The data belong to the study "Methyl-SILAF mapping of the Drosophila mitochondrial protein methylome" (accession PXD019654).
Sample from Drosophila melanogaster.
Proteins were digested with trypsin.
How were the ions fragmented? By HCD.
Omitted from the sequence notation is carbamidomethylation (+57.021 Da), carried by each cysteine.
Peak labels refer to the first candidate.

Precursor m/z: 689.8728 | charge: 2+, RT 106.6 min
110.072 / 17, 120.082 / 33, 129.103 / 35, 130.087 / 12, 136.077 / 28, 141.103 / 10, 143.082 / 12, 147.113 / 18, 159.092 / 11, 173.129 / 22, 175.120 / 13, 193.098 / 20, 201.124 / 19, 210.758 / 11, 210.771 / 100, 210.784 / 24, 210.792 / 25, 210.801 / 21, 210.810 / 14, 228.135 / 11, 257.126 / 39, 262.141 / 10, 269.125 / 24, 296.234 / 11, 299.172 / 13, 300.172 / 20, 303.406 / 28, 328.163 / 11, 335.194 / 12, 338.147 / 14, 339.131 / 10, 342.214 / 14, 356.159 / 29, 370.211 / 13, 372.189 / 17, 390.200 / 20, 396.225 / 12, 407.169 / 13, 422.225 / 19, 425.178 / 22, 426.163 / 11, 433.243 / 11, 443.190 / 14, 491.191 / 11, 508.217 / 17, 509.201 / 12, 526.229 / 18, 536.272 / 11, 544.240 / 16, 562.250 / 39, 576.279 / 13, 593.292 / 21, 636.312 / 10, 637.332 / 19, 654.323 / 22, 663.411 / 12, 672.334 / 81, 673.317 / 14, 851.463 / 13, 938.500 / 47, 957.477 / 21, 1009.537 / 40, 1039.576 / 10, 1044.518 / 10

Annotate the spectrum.
147.113: y1
433.243: y4
637.332: y6
851.463: y8
938.500: y9
1009.537: y10
143.082: b2
257.126: b3
370.211: b4
129.103: y1-H2O
130.087: y1-NH3
201.124: y2-NH3
342.214: a4
299.172: internal ANL
120.082: imm. F

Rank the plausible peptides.
1) AANLASTLGFTNAK: 0.99

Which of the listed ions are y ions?
y1, y4, y6, y8, y9 and y10.

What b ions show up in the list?
b2, b3 and b4.

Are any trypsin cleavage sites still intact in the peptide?
Zero.